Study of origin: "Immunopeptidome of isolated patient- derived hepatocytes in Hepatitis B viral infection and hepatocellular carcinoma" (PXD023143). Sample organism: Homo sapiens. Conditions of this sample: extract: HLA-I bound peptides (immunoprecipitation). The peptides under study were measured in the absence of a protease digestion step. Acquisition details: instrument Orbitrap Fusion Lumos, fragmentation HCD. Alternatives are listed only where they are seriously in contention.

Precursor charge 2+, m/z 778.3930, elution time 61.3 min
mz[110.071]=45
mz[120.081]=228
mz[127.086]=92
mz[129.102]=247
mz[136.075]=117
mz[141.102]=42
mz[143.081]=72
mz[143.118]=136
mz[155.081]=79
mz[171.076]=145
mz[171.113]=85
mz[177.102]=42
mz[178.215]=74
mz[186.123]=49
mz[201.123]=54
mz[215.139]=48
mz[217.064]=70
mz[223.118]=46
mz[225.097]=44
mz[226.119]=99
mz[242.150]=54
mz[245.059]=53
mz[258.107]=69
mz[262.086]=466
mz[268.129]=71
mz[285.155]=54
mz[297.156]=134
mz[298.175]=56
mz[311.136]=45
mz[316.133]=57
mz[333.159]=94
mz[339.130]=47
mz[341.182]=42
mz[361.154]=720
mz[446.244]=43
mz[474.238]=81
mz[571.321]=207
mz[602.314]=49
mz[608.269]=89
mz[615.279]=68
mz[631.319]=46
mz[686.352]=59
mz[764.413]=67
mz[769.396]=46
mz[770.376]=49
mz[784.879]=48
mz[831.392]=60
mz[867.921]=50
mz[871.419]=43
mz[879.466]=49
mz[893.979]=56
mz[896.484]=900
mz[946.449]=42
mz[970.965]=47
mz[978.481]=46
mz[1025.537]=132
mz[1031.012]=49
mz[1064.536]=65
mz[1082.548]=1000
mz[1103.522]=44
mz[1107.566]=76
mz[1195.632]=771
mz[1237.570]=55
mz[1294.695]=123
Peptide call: M[Oxidation]NVIGEPIDERGPI (prob. 0.99)
PTMs: oxidation on M1
Calculated mass: 1554.7712 Da
Precursor mass error: +0.2 ppm
Taxon: Homo sapiens
Interpreted peaks:
int(GP-CO): 127.086
int(IG-CO): 143.118
int(GP): 155.081
int(IG): 171.113
b2-NH3: 245.059
b2: 262.086
b3-CH4SO: 297.156
a3: 333.159
b3: 361.154
a4: 446.244
b4: 474.238
y5: 571.321
y6: 686.352
y8: 896.484
y10-H2O: 1064.536
y10: 1082.548
y11: 1195.632
y12: 1294.695